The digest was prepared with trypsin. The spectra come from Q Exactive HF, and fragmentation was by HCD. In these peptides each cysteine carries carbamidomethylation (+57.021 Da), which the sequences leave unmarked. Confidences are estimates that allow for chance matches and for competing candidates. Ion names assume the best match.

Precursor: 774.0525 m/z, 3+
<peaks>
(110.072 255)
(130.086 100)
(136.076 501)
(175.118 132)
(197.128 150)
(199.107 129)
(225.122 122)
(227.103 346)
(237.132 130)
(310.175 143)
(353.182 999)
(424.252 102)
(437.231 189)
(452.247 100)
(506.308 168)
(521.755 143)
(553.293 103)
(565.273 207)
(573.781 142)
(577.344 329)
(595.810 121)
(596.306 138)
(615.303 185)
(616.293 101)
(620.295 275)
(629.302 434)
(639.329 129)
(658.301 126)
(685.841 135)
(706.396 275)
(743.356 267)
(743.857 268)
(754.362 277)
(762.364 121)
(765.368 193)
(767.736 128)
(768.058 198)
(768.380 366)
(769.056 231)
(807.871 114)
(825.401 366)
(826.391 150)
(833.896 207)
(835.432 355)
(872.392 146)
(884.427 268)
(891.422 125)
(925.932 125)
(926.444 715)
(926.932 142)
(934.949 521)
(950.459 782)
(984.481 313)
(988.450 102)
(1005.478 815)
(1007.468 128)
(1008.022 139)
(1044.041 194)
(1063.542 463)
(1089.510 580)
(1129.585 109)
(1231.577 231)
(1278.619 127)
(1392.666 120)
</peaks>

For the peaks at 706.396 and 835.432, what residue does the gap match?
Difference 129.036, in line with glutamate (E) (residue mass 129.043).

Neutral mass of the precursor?
2319.136 Da; that is (m/z − 1.00728) times 3.

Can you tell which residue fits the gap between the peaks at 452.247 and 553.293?
Gap of 101.046 observed, consistent with residue mass 101.048 for threonine (T).

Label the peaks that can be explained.
175.118 is y1+ +R; 506.308 is y4+ +FAL; 577.344 is y5+ +A; 706.396 is y6+ +E; 835.432 is y7+ +E; 950.459 is y8+ +D; 1063.542 is y9+ +L; 596.306 is y10++ +Q; 1278.619 is y11+ +S; 1392.666 is y12+ +N; 765.368 is y13++ +H; 833.896 is y14++ +H; 884.427 is y15++ +T; 934.949 is y16++ +T; 984.481 is y17++ +V; 225.122 is b2+ +(pyro)-QL; 353.182 is b3+ +Q; 452.247 is b4+ +V; 553.293 is b5+ +T; 521.755 is b9++; 565.273 is b10++ +S; 629.302 is b11++ +Q; 685.841 is b12++ +L; 743.356 is b13++ +D; 807.871 is b14++ +E; 872.392 is b15++ +E; 925.932 is y16-H2O++; 926.444 is y16-NH3++; 620.295 is b11-H2O++; 197.128 is a2+; 424.252 is a4+; 768.380 is prec-NH3+++; 110.072 is Imm-H; 743.857 is b13++ isotope

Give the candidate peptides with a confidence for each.
(pyro)-QLQVTTHHNSQLDEEAFALR
ID confidence: confident, 99%
Looks chimeric with: WIHPEIDNPEYTADSEIYK/3 at m/z 774.03, with 310.175 is y2+; 437.231 is b3+; 754.362 is y6+; 825.401 is y7+; 1005.478 is b8+; 1089.510 is y9+; 1231.577 is b10+